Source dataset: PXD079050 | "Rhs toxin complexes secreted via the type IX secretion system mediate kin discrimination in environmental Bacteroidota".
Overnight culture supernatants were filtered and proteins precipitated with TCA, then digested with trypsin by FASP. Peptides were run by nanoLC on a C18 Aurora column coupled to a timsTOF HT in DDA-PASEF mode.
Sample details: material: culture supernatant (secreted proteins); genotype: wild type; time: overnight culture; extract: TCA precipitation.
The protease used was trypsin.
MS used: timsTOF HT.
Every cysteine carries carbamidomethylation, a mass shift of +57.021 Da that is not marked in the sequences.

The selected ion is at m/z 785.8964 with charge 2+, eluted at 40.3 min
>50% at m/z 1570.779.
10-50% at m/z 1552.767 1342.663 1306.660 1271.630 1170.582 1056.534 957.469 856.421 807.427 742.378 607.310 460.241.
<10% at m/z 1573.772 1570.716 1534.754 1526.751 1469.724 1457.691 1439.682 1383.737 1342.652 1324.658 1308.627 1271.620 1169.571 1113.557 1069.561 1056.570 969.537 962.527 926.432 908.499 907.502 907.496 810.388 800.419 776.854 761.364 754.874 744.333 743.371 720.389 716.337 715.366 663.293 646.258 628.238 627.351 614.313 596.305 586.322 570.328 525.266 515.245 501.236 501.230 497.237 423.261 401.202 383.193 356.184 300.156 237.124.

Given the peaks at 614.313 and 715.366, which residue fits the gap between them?
Subtraction gives 101.053, which matches the residue mass of threonine (T) (101.048).

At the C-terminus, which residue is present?
It is lysine (K).

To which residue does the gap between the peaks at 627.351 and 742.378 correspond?
The observed gap, 115.027, agrees with the residue mass of asparagine (N) with deamidation, 115.027.

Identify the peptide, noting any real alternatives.
IDATGGVTNN[Deamidated]GFYLK
Certainty: confident, 99%
Runners-up: none

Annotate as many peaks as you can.
423.261 y3
570.328 y4
627.351 y5
742.378 y6
856.421 y7
957.469 y8
1056.534 y9
1113.557 y10
1170.582 y11
1271.630 y12
1342.663 y13
1457.691 y14
300.156 b3
401.202 b4
515.245 b6
614.313 b7
715.366 b8
1324.658 y13-H2O
1439.682 y14-H2O
383.193 b4-H2O
497.237 b6-H2O
596.305 b7-H2O
586.322 a7
1570.779 prec

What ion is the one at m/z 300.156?
You are looking at b3 at m/z 300.156, which corresponds to the first 3 residues (IDA), charge 1+.

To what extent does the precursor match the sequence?
The theoretical value, m/z 785.8910, yields a relative error of +6.8 ppm.

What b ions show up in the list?
b3, b4, b6, b7 and b8.

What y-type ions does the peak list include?
y3, y4, y5, y6, y7, y8, y9, y10, y11, y12, y13 and y14.